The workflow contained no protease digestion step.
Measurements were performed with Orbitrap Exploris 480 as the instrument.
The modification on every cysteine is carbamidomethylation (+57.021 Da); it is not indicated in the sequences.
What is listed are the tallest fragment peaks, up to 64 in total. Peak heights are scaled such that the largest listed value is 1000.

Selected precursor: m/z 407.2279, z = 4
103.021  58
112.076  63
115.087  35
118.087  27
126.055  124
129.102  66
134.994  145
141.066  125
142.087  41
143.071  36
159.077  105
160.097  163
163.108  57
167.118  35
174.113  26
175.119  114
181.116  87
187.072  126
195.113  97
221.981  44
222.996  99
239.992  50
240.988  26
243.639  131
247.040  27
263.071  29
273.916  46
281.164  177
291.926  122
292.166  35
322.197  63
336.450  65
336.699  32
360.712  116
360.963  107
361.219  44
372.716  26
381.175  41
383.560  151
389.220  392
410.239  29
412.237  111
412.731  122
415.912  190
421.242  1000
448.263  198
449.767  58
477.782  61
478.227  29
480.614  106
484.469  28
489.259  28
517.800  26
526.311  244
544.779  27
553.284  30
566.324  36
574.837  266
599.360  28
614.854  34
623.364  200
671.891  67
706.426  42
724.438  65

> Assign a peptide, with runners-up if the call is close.
ADPPPPPLPAERGRR (99%)

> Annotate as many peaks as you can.
a2 159.077
int(PP-28) 167.118
y1 175.119
b2 187.072
int(PP) 195.113
y7(3+) 281.164
int(PPP) 292.166
y12(4+) 336.450
y12(4+) iso1 336.699
y13(4+) 360.712
y13(4+) iso1 360.963
y6(2+) 372.716
b4 381.175
y10(3+) 383.560
int(PPPP) 389.220
y7-18(2+) 412.237
y7-17(2+) 412.731
y11(3+) 415.912
y7(2+) 421.242
y12(3+) 448.263
y8(2+) 477.782
b5 478.227
y13(3+) 480.614
y9-17(2+) 517.800
y9(2+) 526.311
y10-17(2+) 566.324
y10(2+) 574.837
int(PPPPPL) 599.360
y11-17(2+) 614.854
y11(2+) 623.364
y12(2+) 671.891